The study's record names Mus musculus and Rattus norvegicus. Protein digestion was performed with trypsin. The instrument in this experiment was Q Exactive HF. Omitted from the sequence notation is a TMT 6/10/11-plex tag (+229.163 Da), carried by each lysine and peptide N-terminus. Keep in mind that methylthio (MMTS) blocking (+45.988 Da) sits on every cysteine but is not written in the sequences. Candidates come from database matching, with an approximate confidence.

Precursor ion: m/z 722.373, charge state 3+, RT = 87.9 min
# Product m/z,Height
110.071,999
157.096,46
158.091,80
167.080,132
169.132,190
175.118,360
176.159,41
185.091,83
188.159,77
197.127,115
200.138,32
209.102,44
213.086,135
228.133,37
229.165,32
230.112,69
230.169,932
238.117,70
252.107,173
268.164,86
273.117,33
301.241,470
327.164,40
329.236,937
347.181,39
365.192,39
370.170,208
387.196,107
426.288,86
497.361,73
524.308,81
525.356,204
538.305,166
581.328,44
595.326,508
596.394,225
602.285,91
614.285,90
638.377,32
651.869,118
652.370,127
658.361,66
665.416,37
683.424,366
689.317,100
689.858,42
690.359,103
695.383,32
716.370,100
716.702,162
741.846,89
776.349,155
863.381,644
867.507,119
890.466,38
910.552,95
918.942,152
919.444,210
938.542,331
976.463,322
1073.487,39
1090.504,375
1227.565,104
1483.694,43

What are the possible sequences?
VPVASPSAHNISSSSGAPDR
ID confidence: almost certain

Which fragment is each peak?
y1	175.118
y3	387.196
y6	602.285
y7	689.317
y8	776.349
y9	863.381
y10	976.463
y11	1090.504
y12	1227.565
y12²⁺	614.285
y15²⁺	741.846
y19²⁺	918.942
b1	329.236
b2	426.288
b3	525.356
b4	596.394
b5	683.424
b7	867.507
b8	938.542
b9²⁺	538.305
b10²⁺	595.326
b11²⁺	651.869
b12²⁺	695.383
y1-NH3	158.091
y2-NH3	273.117
y3-NH3	370.170
y11-NH3	1073.487
b5-H2O	665.416
a1	301.241
a3	497.361
a8	910.552
precursor-H2O³⁺	716.370
precursor-NH3³⁺	716.702
internal SP-CO	157.096
internal SP-H2O	167.080
internal PV-CO	169.132
internal SP	185.091
internal PV	197.127
internal NI-CO	200.138
internal AH	209.102
internal PD	213.086
internal NI	228.133
internal HN	252.107
internal PVA	268.164
internal HNI	365.192
Imm-H	110.071
whole tag	230.169
b11²⁺ M+1	652.370
y19²⁺ M+1	919.444

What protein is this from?
Serine/threonine-protein kinase MARK2 (Mark2, Q05512, Mus musculus), residues 562 to 581 (shared; other genes: 1).

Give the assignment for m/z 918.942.
The peak at m/z 918.942 is y19²⁺: the last 19 residues (PVASPSAHNISSSSGAPDR), charge 2+.

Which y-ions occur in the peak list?
y1, y3, y6, y7, y8, y9, y10, y11, y12, y15 and y19.